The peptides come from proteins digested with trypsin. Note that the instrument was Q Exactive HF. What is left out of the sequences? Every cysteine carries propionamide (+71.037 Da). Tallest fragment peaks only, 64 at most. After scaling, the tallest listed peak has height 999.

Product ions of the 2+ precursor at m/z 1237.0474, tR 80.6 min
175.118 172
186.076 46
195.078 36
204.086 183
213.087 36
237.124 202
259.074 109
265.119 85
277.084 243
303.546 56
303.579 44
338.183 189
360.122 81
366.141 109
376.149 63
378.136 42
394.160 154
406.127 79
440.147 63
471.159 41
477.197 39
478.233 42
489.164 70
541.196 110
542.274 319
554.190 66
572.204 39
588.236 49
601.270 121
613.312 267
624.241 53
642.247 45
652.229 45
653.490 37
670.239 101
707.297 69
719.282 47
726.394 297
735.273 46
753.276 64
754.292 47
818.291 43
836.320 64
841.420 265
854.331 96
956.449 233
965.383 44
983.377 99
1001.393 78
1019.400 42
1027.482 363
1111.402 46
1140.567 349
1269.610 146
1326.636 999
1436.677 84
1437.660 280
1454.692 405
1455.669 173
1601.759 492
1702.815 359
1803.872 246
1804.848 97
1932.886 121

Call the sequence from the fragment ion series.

The 2+ precursor ion, m/z 1237.0474, has neutral mass 2472.080 Da.

y ions, from the C-terminus, starting at water plus a proton (19.018):
y1 175.118: +156.100 = R
y2 338.183: +163.065 = Y
y4 542.274: +204.091 = a gap consistent with F + G
y5 613.312: +71.038 = A
y6 726.394: +113.082 = L/I
y7 841.420: +115.026 = D
y8 956.449: +115.029 = D
y9 1027.482: +71.033 = A
y10 1140.567: +113.085 = L/I
y11 1269.610: +129.043 = E
y12 1326.636: +57.026 = G
y13 1454.692: +128.056 = Q
y14 1601.759: +147.067 = F
y15 1702.815: +101.056 = T
y16 1803.872: +101.057 = T
Last y ion to whole peptide (MH+): 669.22 = a gap (residues unknown)

Beginning at a proton (1.007), read the b ions from the N-terminus:
b2 265.119: +264.112 = a gap consistent with T + Y
b3 394.160: +129.041 = E
b4 541.196: +147.036 = M(+15.99)
b5 670.239: +129.043 = E
b 1019.400: +349.161 = a gap consistent with W + Y

These steps get as far as [gap 264.112]EM[+15.9949]ETTFQGELADDLA[gap 204.091]YR, leaving the gaps open. L is written for L/I.

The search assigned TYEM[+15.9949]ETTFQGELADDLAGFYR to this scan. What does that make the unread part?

The gap of 264.112 is TY, calculated 264.111.
The gap of 204.091 is GF, calculated 204.090.
The peptide's calculated mass is 2472.079 Da.

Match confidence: 99%
Marked peaks: 175.118 [y1], 237.124 [a2], 259.074 [internal-EM[+15.9949]-H2O], 265.119 [b2], 277.084 [internal-EM[+15.9949]], 338.183 [y2], 360.122 [internal-M[+15.9949]ET-H2O], 376.149 [b3-H2O], 378.136 [internal-M[+15.9949]ET], 394.160 [b3], 406.127 [internal-EM[+15.9949]E], 440.147 [internal-YEM[+15.9949]], 477.197 [b4-CH4SO], 478.233 [internal-TTFQ], 541.196 [b4], 542.274 [y4], 613.312 [y5], 642.247 [a5], 652.229 [b5-H2O], 670.239 [b5], 726.394 [y6], 753.276 [b6-H2O], 841.420 [y7], 854.331 [b7-H2O], 956.449 [y8], 1001.393 [b8-H2O], 1019.400 [b8], 1027.482 [y9], 1140.567 [y10], 1269.610 [y11], 1326.636 [y12], 1436.677 [y13-H2O], 1437.660 [y13-NH3], 1454.692 [y13], 1601.759 [y14], 1702.815 [y15], 1803.872 [y16], 1932.886 [y17]